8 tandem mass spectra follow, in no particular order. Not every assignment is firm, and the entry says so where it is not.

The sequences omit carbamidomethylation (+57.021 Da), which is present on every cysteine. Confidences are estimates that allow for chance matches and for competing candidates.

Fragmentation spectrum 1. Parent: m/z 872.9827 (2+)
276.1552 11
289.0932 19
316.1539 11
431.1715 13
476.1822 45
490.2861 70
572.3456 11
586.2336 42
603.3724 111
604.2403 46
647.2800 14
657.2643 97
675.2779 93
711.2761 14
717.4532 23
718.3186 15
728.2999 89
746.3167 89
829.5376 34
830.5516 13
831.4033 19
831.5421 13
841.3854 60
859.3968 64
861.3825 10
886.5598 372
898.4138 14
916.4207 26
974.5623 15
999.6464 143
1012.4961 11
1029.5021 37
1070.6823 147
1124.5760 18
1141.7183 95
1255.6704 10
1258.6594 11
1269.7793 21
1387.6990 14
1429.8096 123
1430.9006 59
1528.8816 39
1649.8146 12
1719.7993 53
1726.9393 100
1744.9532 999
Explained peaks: y2 276.1552, y3 490.2861, y4 603.3724, y6 829.5376, y7 886.5598, y8 999.6464, y9 1070.6823, y10 1141.7183, y11 1269.7793, y12 1429.8096, y13 1528.8816, b3 316.1539, b4 476.1822, b5 604.2403, b6 675.2779, b7 746.3167, b8 859.3968, b9 916.4207, b10 1029.5021, b12 1255.6704, b5-H2O 586.2336, b6-H2O 657.2643, b7-H2O 728.2999, b8-H2O 841.3854, b9-H2O 898.4138, b11-H2O 1124.5760, a6 647.2800, a7 718.3186, a8 831.4033, precursor 1744.9532, int CQAA 431.1715
Putative peptide: ESVCQAALGLILK[+86.0368]EK (0.90)
Calculated monoisotopic mass: 1743.9441 Da
Bonds covered: 12 of 14

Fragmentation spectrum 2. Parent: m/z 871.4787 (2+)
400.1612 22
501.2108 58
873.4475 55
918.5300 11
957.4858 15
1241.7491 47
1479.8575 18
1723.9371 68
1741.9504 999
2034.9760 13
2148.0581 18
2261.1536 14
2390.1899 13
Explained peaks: y7 918.5300, y10 1241.7491, y12 1479.8575, b3 400.1612, b4 501.2108, precursor 1741.9504
Putative peptide: DFHTPIIVTK[+86.0368]VTER (0.35)

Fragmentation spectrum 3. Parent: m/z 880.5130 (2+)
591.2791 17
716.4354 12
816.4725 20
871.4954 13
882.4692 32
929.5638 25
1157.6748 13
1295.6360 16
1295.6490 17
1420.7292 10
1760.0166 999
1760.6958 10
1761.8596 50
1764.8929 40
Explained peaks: y7 816.4725, y8 929.5638, y10 1157.6748, b6 716.4354, precursor-H2O++ 871.4954, precursor 1760.0166
Putative peptide: KVEFVLDLPKTVTGK[+86.0368] (0.20) or KVEFVLDLPK[+86.0368]TVTGK (0.15)
Same sequence; the site is what is uncertain.

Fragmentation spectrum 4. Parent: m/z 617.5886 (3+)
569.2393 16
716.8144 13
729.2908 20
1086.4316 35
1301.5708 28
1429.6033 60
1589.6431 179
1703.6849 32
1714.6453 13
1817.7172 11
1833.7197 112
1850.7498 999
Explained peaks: y6 729.2908, y9 1086.4316, y11 1429.6033, y12 1589.6431, y13 1703.6849, precursor 1850.7498
Putative peptide: FNCEK[+86.0368]YGHGDSCYK (0.40)

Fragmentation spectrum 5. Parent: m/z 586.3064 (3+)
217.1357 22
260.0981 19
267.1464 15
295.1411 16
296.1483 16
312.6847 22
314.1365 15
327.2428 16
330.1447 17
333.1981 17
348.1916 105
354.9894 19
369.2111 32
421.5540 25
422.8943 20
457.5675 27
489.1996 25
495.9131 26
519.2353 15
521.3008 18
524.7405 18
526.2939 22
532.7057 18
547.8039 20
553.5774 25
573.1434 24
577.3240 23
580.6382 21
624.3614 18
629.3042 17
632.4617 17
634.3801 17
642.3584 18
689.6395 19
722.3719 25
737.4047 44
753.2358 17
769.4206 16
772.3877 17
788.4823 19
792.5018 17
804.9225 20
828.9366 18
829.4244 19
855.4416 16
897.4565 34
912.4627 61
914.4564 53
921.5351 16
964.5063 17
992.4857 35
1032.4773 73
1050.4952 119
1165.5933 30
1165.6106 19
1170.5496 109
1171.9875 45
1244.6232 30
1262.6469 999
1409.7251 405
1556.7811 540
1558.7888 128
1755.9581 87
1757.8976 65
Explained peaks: y5 737.4047, y5++ 369.2111, y7 921.5351, y9 1165.5933, y10 1262.6469, y11 1409.7251, y12 1556.7811, b3 348.1916, y10-H2O 1244.6232, int FF 295.1411, int FPDE 489.1996
Putative peptide: SLFFPDEAINK[+86.0368]HPR (0.40)

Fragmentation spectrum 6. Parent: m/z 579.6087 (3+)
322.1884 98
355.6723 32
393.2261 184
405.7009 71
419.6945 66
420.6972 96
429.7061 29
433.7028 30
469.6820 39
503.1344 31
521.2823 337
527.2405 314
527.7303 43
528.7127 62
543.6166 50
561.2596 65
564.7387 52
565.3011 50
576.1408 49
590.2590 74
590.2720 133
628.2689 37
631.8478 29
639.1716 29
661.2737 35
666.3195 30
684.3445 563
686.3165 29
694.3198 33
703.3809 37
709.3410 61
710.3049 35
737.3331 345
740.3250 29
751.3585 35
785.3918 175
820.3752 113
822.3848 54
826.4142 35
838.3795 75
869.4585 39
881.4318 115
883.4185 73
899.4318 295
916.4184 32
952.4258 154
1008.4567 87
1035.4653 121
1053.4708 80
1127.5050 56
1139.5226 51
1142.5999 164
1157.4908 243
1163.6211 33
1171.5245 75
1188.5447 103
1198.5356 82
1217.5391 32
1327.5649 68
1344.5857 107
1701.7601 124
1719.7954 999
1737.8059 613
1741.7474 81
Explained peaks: y2 322.1884, y3 393.2261, y4 521.2823, y5 684.3445, y6 785.3918, y7 899.4318, b4 590.2720, b5 737.3331, b6 838.3795, b6++ 419.6945, b7 952.4258, b8 1053.4708, b8++ 527.2405, b10 1344.5857, y7-H2O 881.4318, b6-H2O 820.3752, b8-H2O 1035.4653, b9-H2O 1198.5356, b10-NH3 1327.5649, a5 709.3410
Putative peptide: HHDK[+72.0211]FTNTYQAFR (0.90)
Calculated monoisotopic mass: 1735.8067 Da
Bonds covered: 8 of 12

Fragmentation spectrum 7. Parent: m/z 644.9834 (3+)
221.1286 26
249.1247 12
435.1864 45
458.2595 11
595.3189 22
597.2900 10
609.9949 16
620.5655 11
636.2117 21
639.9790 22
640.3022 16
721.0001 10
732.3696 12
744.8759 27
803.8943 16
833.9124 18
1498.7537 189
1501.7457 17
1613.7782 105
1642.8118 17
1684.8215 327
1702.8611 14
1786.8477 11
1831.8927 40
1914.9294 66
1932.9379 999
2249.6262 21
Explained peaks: y4 458.2595, y5 595.3189, y12 1498.7537, y13 1613.7782, y14 1684.8215, y15 1831.8927, b2 249.1247, b4 435.1864, b15 1786.8477, y14-H2O++ 833.9124, a2 221.1286, precursor 1932.9379
Putative peptide: TFADPSDYNK[+86.0368]IHPVDK (0.40)

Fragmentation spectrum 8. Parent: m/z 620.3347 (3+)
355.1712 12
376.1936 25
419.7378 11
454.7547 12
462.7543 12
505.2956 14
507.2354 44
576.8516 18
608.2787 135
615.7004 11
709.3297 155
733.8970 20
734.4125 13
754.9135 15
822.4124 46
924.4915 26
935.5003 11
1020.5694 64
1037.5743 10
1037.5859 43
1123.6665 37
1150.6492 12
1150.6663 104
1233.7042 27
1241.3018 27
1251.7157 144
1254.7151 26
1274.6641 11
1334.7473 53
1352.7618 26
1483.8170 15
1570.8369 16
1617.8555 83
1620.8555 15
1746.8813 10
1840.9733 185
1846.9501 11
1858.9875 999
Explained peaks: y3 376.1936, y4 507.2354, y5 608.2787, y6 709.3297, y6++ 355.1712, y7 822.4124, y8 935.5003, y13 1617.8555, b7 924.4915, b7++ 462.7543, b8 1037.5859, b9 1150.6663, b10 1251.7157, b11 1352.7618, b12 1483.8170, b13 1570.8369, b8-NH3 1020.5694, b10-H2O 1233.7042, b11-H2O 1334.7473, b12-NH3++ 733.8970, precursor 1858.9875
Putative peptide: LQMK[+86.0368]HLSLLTTMSNR (0.85)
Calculated monoisotopic mass: 1857.9805 Da
Bonds covered: 8 of 14

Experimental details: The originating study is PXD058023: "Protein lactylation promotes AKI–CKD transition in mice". The sample was sourced from Mus musculus. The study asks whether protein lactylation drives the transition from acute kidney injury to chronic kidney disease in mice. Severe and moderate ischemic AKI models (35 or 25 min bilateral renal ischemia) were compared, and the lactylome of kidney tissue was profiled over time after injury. Proteolytic enzyme: trypsin. The peptides were measured on timsTOF Pro. These are deconvoluted peaks, so an ion of higher charge, the precursor included, can appear at its 1+ m/z.